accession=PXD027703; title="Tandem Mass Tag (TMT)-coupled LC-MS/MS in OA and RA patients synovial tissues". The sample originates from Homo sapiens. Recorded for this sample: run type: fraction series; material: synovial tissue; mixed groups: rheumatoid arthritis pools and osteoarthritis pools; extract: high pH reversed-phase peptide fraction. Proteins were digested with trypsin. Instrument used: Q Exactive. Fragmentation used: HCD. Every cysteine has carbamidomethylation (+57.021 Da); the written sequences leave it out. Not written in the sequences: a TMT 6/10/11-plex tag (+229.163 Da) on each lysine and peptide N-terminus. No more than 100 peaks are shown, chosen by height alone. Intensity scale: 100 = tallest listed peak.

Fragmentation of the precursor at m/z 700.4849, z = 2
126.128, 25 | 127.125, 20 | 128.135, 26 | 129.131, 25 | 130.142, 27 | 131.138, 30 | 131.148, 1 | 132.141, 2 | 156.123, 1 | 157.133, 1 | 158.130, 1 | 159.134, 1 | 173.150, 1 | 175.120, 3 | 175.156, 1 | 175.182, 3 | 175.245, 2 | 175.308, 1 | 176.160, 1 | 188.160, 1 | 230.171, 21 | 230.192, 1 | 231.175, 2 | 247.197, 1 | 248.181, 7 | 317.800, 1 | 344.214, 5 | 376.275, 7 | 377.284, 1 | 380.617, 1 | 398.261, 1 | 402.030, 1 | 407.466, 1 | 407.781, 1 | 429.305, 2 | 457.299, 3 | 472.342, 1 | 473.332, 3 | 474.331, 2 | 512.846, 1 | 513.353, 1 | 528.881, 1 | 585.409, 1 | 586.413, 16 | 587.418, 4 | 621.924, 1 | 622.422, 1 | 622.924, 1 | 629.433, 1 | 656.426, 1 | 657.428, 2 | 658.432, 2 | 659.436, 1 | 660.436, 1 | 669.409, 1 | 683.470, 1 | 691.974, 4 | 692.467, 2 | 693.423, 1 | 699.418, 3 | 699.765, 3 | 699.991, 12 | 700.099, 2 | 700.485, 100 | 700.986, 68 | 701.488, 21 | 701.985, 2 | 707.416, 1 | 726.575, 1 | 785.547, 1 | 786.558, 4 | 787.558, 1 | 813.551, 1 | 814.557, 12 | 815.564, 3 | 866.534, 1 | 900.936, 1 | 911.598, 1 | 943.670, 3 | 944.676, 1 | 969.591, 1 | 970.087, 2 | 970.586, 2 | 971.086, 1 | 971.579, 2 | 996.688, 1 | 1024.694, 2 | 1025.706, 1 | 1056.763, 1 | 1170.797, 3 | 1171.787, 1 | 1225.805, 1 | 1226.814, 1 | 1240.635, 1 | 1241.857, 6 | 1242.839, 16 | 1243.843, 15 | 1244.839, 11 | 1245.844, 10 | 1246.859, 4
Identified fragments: 376.275 is y1+; 586.413 is y3+; 943.670 is y4+; 472.342 is y4++; 1056.763 is y5+; 528.881 is y5++; 344.214 is b2+; 457.299 is b3+; 814.557 is b4+; 407.781 is b4++; 911.598 is b5+; 1024.694 is b6+; 512.846 is b6++; 429.305 is a3+; 786.558 is a4+; 691.974 is precursor-NH3++; 700.485 is precursor++; 230.171 is tag ion; 126.128 is tag reporter; 127.125 is tag reporter; 128.135 is tag reporter; 129.131 is tag reporter; 130.142 is tag reporter; 131.138 is tag reporter; 131.148 is tag reporter; 132.141 is tag reporter 13C; 231.175 is tag ion 13C; 587.418 is y3+ 13C; 700.986 is precursor++ 13C; 701.488 is precursor++ 13C2; 701.985 is precursor++ 13C3; 787.558 is a4+ 13C; 815.564 is b4+ 13C; 944.676 is y4+ 13C; 1025.706 is b6+ 13C
Shortlist:
1. GGLKPLK - speculative
2. GGLPKLK - speculative
These differ by one swap of neighbours.